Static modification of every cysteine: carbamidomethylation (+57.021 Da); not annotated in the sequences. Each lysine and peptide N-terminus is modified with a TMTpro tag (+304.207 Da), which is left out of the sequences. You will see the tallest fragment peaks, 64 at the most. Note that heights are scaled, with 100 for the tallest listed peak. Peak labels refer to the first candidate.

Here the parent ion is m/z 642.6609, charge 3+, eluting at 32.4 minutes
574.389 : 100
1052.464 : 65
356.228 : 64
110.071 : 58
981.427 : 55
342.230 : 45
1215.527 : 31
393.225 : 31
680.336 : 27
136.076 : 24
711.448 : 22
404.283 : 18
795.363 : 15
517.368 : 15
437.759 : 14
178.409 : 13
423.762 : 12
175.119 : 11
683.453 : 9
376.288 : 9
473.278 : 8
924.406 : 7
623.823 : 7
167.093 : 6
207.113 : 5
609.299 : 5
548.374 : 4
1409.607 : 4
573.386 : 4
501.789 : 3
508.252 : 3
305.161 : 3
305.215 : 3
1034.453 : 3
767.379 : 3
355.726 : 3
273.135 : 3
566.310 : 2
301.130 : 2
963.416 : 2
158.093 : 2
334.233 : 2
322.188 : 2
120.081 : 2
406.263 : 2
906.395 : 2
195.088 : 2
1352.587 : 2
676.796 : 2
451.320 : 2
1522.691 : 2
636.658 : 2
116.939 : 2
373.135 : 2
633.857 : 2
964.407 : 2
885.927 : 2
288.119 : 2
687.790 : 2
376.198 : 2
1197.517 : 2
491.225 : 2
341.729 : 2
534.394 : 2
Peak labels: 110.071 imm H | 120.081 imm F | 136.076 imm Y | 158.093 y1-NH3 | 167.093 int. GH-CO | 175.119 y1 | 195.088 int. GH | 273.135 int. HY-CO | 288.119 int. DAT | 301.130 int. HY | 305.161 y2-NH3 | 305.215 whole tag | 322.188 y2 | 356.228 b4(2+) | 373.135 int. AGED | 376.198 y3-NH3 | 376.288 a1 | 393.225 y3 | 404.283 b1 | 437.759 b5(2+) | 473.278 b6(2+) | 501.789 b7(2+) | 508.252 y4 | 517.368 b2 | 566.310 b8(2+) | 574.389 b3 | 609.299 y5 | 623.823 b9(2+) | 636.658 prec-H2O(3+) | 676.796 y12(2+) | 680.336 y6 | 683.453 a4 | 711.448 b4 | 767.379 b12(2+) | 795.363 y7 | 906.395 y8-H2O | 924.406 y8 | 963.416 y9-H2O | 964.407 y9-NH3 | 981.427 y9 | 1034.453 y10-H2O | 1052.464 y10 | 1197.517 y11-H2O | 1215.527 y11 | 1352.587 y12 | 1409.607 y13 | 1522.691 y14
Likeliest peptide: VIGHYAGEDATDAFR
Confidence: near certain
Modifications: only the fixed ones
Theoretical neutral mass: 1924.9604 Da
Precursor error: +0.3 ppm
Bond coverage: 14 of 14
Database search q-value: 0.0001
From protein: Acyl-CoA 6-desaturase (FADS2, O95864)
Species: Homo sapiens

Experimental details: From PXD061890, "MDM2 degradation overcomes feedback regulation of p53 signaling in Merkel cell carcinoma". Species sampled: Homo sapiens. Peptides were generated by digestion with trypsin. Note that the data were acquired on Orbitrap Fusion Lumos with HCD fragmentation.